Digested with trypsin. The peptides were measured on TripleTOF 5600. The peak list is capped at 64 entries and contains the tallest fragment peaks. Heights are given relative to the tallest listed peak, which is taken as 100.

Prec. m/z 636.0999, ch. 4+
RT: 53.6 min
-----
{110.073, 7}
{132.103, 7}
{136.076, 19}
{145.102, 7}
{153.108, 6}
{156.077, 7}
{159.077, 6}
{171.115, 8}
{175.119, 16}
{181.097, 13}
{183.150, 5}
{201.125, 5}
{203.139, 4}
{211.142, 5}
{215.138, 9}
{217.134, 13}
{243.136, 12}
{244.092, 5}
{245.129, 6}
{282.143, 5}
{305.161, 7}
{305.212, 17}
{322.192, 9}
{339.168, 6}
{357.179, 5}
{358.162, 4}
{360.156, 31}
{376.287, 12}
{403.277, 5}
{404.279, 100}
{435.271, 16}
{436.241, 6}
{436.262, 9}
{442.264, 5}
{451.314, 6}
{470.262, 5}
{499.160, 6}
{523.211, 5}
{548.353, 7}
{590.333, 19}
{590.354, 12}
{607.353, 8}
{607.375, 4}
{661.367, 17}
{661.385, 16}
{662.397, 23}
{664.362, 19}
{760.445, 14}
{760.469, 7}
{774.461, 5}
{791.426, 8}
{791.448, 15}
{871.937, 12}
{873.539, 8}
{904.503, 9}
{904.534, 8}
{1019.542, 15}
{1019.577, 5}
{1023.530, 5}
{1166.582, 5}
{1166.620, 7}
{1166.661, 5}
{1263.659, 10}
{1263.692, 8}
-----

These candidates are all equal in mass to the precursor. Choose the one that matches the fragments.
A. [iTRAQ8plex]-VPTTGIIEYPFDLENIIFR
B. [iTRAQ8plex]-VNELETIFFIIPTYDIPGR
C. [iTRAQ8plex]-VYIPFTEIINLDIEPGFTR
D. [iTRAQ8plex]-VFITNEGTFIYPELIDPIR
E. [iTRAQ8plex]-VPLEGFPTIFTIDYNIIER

A - [iTRAQ8plex]-VPTTGIIEYPFDLENIIFR.

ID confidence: very high, 99%
Fragment assignments:
mz,ion
136.08,immonium Y
159.08,TG internal
175.12,y1
217.13,PF-CO internal
244.09,EN internal
245.13,PF internal
305.16,y2-NH3
305.21,intact tag
322.19,y2
339.17,LEN-H2O internal
357.18,LEN internal
358.16,DLE internal
360.16,PFD internal
376.29,a1
404.28,b1
435.27,y3
470.26,LENI internal
548.35,y4
662.40,y5
760.45,b5
791.45,y6
873.54,b6
904.53,y7
1019.54,y8
1166.62,y9
1263.66,y10